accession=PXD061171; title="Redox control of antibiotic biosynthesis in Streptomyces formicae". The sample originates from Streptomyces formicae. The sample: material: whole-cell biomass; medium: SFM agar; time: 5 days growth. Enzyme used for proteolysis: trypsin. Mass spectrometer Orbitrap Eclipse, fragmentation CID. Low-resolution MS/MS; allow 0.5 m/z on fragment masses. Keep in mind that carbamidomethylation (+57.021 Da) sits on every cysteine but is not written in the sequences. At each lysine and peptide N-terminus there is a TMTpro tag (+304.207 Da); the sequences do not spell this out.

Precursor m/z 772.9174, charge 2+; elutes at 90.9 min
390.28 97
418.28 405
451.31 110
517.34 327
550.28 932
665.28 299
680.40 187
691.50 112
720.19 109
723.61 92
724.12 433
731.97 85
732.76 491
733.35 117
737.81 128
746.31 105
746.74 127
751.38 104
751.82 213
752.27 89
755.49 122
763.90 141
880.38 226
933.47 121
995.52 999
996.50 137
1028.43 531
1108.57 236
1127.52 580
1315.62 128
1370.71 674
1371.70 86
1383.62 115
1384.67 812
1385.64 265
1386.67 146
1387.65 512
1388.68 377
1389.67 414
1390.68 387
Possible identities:
#1 LVYAEDLFDR - 99%
Source protein: Siderophore biosynthesis non-ribosomal peptide synthetase modules, Bacillibactin synthetase component F (KY5_0911, A0A291Q2I1)
Residues: 413-422
Precursor neutral mass: 1543.820 Da
Ion assignments:
ion	m/z
y(4)	550.28
y(5)	665.28
y(8)	1028.43
y(9)	1127.52
b(1)	418.28
b(2)	517.34
b(3)	680.40
b(4)	751.38
b(5)	880.38
b(6)	995.52
b(7)	1108.57
b(9)	1370.71
b(4)-H2O	733.35
a(1)	390.28
precursor-H2O(2+)	763.90
b(6) isotope	996.50
b(9) isotope	1371.70